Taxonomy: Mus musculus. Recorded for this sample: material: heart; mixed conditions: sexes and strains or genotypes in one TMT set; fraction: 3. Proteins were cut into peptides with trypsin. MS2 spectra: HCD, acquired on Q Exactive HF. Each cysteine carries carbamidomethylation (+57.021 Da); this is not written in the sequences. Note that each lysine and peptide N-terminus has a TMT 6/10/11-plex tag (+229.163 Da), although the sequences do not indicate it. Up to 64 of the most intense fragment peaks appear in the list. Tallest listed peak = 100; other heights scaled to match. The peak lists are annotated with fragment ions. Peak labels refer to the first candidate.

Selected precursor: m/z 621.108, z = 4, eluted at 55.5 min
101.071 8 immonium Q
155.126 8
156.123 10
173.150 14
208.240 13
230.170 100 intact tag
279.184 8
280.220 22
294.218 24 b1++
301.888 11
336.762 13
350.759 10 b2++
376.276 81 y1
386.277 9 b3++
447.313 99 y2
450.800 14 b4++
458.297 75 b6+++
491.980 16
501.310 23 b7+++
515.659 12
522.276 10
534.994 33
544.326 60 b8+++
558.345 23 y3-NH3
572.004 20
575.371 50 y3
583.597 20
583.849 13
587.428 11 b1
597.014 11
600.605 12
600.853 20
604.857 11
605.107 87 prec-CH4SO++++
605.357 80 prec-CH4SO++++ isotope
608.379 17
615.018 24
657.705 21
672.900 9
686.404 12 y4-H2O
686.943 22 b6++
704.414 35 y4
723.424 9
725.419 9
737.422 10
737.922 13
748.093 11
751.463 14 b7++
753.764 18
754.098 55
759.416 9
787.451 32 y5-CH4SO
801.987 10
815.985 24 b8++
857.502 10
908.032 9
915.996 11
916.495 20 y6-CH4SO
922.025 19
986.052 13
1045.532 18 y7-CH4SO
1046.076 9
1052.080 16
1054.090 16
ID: KLAEKDEEM[Oxidation]EQAK
Est. probability: 0.99
Mods: oxidation on M9
Explained intensity: 61%
Cleavages seen: 11 of 12
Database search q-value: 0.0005